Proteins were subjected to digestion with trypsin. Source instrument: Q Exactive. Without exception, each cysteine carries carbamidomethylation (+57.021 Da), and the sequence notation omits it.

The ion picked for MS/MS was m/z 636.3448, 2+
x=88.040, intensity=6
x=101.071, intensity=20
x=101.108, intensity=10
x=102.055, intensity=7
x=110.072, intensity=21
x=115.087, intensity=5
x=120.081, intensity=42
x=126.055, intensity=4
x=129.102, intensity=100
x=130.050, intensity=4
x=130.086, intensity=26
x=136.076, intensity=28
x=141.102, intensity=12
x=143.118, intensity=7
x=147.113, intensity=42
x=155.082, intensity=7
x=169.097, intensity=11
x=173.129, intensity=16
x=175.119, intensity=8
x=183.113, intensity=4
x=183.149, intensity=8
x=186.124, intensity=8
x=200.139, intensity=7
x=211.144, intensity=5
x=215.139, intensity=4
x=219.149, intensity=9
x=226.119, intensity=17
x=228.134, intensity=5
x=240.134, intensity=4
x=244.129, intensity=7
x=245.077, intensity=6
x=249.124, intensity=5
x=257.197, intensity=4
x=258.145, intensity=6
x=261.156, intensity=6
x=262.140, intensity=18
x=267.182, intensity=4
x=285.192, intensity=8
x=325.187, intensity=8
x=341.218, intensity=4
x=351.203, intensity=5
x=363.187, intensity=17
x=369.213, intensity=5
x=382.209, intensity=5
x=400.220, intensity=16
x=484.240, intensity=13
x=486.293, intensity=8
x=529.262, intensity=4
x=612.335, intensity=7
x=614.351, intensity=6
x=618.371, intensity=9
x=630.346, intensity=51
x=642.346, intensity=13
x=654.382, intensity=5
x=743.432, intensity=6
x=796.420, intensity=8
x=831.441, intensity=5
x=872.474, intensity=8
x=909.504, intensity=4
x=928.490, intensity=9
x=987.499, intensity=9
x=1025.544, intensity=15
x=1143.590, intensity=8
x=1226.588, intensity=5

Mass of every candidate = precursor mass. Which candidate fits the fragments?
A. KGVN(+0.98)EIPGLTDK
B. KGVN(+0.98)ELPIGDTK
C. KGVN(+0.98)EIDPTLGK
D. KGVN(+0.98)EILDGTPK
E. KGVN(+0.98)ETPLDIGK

A

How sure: high, 99%
Ions assigned: {"y(1)-H2O": 129.102, "y(6)": 630.346, "y(1)": 147.113, "y(1)-NH3": 130.086, "y(2)": 262.140, "y(3)": 363.187, "b(4)": 400.220, "b(6)": 642.346, "internal-PGLTD": 484.240, "b(2)-NH3": 169.097, "a(1)": 101.108, "y(9)": 987.499, "b(8)": 796.420, "y(11)": 1143.590, "b(3)": 285.192, "y(8)": 872.474, "b(2)": 186.124, "y(6)-H2O": 612.335, "y(2)-H2O": 244.129, "imm. E": 102.055, "a(6)": 614.351, "imm. D": 88.040, "y(7)": 743.432, "b(4)-H2O": 382.209, "internal-PGLT": 369.213, "b(3)-H2O": 267.182, "b(9)": 909.504, "a(3)": 257.197, "b(5)": 529.262}